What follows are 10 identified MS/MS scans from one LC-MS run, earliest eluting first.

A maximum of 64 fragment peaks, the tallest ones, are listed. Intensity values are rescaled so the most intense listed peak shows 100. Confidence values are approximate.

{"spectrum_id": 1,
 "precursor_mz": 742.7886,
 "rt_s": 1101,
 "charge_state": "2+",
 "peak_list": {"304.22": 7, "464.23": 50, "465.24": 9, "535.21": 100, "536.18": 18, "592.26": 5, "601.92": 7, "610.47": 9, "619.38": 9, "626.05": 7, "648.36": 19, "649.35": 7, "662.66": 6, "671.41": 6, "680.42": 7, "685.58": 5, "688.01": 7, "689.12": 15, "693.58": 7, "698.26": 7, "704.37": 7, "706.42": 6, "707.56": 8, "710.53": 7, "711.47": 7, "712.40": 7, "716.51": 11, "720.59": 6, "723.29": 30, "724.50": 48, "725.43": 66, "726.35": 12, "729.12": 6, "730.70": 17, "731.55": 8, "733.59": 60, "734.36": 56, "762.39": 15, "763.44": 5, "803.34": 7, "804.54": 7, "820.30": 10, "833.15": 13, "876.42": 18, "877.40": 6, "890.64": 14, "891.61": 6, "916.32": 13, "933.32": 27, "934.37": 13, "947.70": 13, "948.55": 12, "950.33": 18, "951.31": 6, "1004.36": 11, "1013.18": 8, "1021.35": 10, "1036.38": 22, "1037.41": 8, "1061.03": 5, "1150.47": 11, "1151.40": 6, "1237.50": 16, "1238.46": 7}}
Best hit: C(cam)SSNC(cam)NNIAC(cam)ER [very high, 99%]
Calculated monoisotopic mass: 1483.5602 Da
Fragment assignments: 304.22 [y2], 464.23 [y3], 465.24 [y3 isotope], 535.21 [y4], 536.18 [y4 isotope], 592.26 [b5-NH3], 610.47 [y10-H2O++], 619.38 [y10++], 648.36 [y5], 649.35 [y5 isotope], 723.29 [b6], 733.59 [parent-H2O++], 762.39 [y6], 763.44 [y6 isotope], 820.30 [b7-NH3], 876.42 [y7], 877.40 [y7 isotope], 933.32 [b8-NH3], 934.37 [b8-NH3 isotope], 950.33 [b8], 951.31 [b8 isotope], 1004.36 [b9-NH3], 1021.35 [b9], 1036.38 [y8], 1037.41 [y8 isotope], 1150.47 [y9], 1151.40 [y9 isotope], 1237.50 [y10], 1238.46 [y10 isotope]

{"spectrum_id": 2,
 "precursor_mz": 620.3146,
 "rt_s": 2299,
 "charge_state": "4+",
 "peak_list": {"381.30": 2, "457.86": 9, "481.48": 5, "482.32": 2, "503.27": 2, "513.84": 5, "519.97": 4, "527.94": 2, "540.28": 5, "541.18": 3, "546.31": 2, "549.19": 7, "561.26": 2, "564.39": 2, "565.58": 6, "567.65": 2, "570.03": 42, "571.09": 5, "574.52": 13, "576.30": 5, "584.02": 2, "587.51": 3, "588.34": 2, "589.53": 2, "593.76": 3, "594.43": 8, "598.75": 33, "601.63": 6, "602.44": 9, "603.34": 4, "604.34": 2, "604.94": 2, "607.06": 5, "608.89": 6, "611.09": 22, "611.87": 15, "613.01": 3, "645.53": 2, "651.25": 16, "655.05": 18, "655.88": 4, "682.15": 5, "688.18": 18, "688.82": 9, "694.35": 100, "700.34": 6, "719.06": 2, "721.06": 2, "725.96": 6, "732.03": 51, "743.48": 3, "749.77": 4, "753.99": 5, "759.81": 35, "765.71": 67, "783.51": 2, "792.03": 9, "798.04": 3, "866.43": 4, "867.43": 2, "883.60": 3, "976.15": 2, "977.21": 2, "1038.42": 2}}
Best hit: SPTIENAEEAKPAPESPKQETPK [very high, 99%]
Calculated monoisotopic mass: 2477.2286 Da
Fragment assignments: 457.86 [y8++], 602.44 [y5], 603.34 [y5 isotope], 651.25 [y18+++], 655.05 [y12++], 688.18 [y19-H2O+++], 694.35 [y19+++], 732.03 [y20+++], 765.71 [y21+++], 883.60 [y16++]

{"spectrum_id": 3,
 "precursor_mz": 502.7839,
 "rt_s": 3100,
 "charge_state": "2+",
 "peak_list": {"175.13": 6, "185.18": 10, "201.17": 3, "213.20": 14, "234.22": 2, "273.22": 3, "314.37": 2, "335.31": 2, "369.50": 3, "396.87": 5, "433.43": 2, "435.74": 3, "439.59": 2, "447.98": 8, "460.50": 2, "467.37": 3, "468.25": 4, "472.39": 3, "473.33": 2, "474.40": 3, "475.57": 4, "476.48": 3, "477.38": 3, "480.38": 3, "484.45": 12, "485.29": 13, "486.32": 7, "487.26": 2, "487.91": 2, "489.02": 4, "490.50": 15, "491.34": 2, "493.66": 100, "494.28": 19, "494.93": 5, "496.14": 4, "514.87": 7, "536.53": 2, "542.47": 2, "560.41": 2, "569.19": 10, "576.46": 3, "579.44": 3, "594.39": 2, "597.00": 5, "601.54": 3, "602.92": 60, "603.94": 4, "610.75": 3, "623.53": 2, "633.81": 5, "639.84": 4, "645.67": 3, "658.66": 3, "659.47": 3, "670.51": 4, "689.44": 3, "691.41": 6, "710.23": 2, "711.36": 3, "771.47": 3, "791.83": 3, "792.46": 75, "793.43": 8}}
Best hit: LVTDQLTSK [very high, 99%]
Calculated monoisotopic mass: 1003.5550 Da
Fragment assignments: 185.18 [a2], 213.20 [b2], 234.22 [y2], 314.37 [b3], 335.31 [y3], 493.66 [parent-H2O++], 576.46 [y5], 670.51 [b6], 691.41 [y6], 771.47 [b7], 792.46 [y7], 793.43 [y7 isotope]

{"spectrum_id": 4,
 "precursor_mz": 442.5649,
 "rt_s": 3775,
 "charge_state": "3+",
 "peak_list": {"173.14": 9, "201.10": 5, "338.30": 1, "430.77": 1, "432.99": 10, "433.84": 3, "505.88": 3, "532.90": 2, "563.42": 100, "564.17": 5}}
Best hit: SIDDNAATHLIR [high, 90%]
Calculated monoisotopic mass: 1324.6735 Da
Fragment assignments: 173.14 [a2], 201.10 [b2], 505.88 [y9++], 563.42 [y10++]

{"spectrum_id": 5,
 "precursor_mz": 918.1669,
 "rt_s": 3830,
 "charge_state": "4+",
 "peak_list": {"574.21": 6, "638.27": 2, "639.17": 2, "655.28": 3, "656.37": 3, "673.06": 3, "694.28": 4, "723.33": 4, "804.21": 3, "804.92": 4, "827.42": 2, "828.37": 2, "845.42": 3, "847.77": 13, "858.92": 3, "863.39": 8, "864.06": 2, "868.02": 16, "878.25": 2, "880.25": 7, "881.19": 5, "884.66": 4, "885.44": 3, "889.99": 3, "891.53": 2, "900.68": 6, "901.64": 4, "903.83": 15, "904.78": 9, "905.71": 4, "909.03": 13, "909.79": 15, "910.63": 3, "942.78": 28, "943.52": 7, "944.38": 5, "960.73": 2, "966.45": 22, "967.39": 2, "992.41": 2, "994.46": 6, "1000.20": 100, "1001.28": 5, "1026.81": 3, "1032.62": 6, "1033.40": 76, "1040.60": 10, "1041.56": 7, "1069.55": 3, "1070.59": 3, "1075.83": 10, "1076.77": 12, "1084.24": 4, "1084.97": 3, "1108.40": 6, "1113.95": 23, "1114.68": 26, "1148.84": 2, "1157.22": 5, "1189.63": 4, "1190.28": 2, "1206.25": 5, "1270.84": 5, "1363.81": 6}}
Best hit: DSQNEVTAVSVEDESPSQGHTQGHTETPEPVYSK [high, 90%]
Calculated monoisotopic mass: 3668.6350 Da
Fragment assignments: 574.21 [b5], 655.28 [b6-H2O], 828.37 [b8-NH3], 845.42 [b8], 847.77 [y23+++], 909.79 [y25+++], 942.78 [y26+++ or b18-H2O++], 966.45 [y27+++], 1000.20 [y28+++], 1075.83 [y30+++ or y20-NH3++], 1084.24 [y20++], 1113.95 [y31+++], 1206.25 [y22++], 1363.81 [y25++]

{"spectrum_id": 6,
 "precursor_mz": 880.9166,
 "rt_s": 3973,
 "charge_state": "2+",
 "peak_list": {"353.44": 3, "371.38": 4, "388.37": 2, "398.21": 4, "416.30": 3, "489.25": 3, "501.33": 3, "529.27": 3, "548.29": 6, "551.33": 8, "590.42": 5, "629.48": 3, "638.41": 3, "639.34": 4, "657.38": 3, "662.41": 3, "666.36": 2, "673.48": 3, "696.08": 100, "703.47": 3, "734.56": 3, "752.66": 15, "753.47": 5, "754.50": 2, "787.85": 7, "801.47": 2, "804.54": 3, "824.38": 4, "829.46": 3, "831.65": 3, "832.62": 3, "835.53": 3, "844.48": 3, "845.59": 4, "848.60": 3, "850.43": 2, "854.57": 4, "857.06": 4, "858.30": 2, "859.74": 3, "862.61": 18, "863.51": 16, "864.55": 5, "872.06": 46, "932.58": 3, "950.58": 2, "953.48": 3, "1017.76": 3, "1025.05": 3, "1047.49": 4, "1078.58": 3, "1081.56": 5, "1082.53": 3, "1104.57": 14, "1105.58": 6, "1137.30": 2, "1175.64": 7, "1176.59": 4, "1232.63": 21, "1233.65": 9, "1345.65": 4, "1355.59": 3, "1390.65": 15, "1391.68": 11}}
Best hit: GEGGDIGAGDQTSDIQLK [very high, 99%]
Calculated monoisotopic mass: 1759.8224 Da
Fragment assignments: 388.37 [y3], 398.21 [b5-H2O], 529.27 [b6], 639.34 [b8-H2O], 657.38 [b8], 673.48 [y13++], 703.47 [y6], 787.85 [y16++], 804.54 [y7], 829.46 [b10], 872.06 [parent-H2O++], 932.58 [y8], 1047.49 [y9], 1104.57 [y10], 1105.58 [y10 isotope], 1175.64 [y11], 1176.59 [y11 isotope], 1232.63 [y12], 1233.65 [y12 isotope], 1355.59 [b15-H2O]

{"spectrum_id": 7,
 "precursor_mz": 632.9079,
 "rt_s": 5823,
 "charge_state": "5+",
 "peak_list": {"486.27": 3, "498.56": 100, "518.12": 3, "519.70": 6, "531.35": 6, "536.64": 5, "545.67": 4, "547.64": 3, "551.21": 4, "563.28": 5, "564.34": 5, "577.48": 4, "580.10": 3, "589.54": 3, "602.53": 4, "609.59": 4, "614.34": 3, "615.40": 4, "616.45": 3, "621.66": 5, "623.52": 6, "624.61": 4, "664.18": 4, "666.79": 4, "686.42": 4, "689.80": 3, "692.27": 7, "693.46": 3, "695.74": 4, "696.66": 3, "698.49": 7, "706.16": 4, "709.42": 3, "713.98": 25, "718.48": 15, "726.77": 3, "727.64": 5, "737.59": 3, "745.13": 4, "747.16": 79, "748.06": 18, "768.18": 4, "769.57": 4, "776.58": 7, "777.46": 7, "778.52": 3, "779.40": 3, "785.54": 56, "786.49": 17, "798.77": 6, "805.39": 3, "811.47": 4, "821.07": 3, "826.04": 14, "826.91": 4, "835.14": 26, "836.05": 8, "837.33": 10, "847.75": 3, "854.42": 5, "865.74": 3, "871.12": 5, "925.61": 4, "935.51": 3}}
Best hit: YQQMTDSEIRDSDVPLEIHIGVDEDKK [high, 90%]
Calculated monoisotopic mass: 3159.5030 Da
Fragment assignments: 498.56 [y13+++], 551.21 [b4], 747.16 [y13++], 785.54 [b13++], 826.04 [b14-H2O++], 835.14 [b14++], 837.33 [b7-NH3 or y22+++]

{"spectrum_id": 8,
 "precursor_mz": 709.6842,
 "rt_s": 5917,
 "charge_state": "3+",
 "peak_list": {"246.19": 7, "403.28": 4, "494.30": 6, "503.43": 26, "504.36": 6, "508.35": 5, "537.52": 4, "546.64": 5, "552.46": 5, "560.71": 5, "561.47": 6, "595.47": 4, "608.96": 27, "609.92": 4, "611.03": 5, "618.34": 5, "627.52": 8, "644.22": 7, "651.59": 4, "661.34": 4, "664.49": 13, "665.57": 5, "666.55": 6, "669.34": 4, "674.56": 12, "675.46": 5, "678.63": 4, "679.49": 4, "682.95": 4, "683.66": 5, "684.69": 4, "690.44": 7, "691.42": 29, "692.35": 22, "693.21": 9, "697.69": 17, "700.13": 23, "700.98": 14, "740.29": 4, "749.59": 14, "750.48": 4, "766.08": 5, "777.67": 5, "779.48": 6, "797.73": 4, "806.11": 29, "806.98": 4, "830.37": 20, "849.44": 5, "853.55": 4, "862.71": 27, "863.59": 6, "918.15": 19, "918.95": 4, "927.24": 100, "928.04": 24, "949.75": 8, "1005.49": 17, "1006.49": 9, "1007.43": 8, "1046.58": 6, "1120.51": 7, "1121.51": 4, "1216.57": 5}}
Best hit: LLYEGDGGSDDKRINSLM(ox)K [high, 90%]
Calculated monoisotopic mass: 2126.0314 Da
Fragment assignments: 494.30 [y4], 503.43 [y8++], 560.71 [y9++], 618.34 [y10++], 690.44 [y12++], 691.42 [b6], 1005.49 [y8], 1006.49 [y8 isotope], 1120.51 [y9], 1121.51 [y9 isotope]

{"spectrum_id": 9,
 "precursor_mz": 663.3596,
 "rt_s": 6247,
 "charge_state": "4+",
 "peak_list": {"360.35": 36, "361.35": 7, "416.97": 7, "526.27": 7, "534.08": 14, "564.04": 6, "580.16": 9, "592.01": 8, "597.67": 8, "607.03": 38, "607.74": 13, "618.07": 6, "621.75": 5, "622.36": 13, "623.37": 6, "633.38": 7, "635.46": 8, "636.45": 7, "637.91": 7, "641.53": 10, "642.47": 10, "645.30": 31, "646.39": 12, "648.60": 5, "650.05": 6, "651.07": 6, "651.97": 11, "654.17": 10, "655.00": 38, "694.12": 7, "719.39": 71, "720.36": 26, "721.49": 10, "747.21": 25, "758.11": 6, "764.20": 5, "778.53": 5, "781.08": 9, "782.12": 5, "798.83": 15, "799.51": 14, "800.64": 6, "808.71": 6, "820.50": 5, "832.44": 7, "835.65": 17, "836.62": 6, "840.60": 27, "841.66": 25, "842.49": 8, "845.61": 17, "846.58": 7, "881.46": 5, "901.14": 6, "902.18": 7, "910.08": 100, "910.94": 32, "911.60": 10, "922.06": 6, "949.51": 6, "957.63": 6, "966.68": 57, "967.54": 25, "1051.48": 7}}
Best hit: KKPNPTELFKDVYEEIPPHLQK [high, 90%]
Calculated monoisotopic mass: 2649.4166 Da
Fragment assignments: 360.35 [y6++], 607.03 [b15+++], 622.36 [y5], 623.37 [y5 isotope], 650.05 [b11++], 719.39 [y6], 720.36 [y6 isotope], 781.08 [b13++], 798.83 [y13++ or y20+++], 832.44 [y7], 835.65 [b21+++ or y21-H2O+++], 845.61 [b14++], 910.08 [b15++], 966.68 [b16++]

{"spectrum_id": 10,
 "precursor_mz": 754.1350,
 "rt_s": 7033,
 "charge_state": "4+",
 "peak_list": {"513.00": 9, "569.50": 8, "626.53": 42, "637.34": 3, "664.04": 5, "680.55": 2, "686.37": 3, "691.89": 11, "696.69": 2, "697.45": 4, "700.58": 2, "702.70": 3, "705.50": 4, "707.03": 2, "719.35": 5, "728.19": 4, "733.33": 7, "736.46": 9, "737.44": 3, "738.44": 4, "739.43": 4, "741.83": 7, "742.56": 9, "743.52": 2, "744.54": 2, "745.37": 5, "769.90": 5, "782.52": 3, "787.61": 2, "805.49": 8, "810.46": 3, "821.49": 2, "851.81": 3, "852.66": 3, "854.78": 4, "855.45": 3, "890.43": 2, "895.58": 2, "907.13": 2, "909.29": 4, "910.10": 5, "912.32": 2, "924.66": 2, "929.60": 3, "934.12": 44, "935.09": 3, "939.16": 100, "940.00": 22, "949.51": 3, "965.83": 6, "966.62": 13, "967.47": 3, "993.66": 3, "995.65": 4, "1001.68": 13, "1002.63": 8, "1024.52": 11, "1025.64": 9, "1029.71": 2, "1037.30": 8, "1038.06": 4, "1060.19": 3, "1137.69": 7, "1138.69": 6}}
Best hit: TLASKPALLEIPAVAEFSTGEVM(ox)GHSADR [high, 90%]
Calculated monoisotopic mass: 3012.5226 Da
Fragment assignments: 513.00 [b10++], 626.53 [y18+++], 782.52 [b8], 805.49 [y15++], 895.58 [b9], 934.12 [y27+++], 939.16 [y18++], 1024.52 [b10], 1025.64 [b10 isotope], 1137.69 [b11], 1138.69 [b11 isotope]

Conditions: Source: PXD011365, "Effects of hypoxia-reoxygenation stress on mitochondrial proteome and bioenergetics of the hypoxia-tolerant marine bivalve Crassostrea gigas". Origin (species): Magallana gigas. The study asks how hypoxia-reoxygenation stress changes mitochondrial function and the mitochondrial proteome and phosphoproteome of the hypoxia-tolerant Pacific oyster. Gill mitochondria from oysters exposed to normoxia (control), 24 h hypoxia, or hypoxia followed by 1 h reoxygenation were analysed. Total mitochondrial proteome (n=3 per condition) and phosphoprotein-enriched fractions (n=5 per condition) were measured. Recorded for this sample: material: gill mitochondria; extract: phosphoprotein-enriched mitochondrial proteins. Proteolysis: trypsin. Fragmentation technique: CID. Low-resolution MS/MS; allow 0.5 m/z on fragment masses.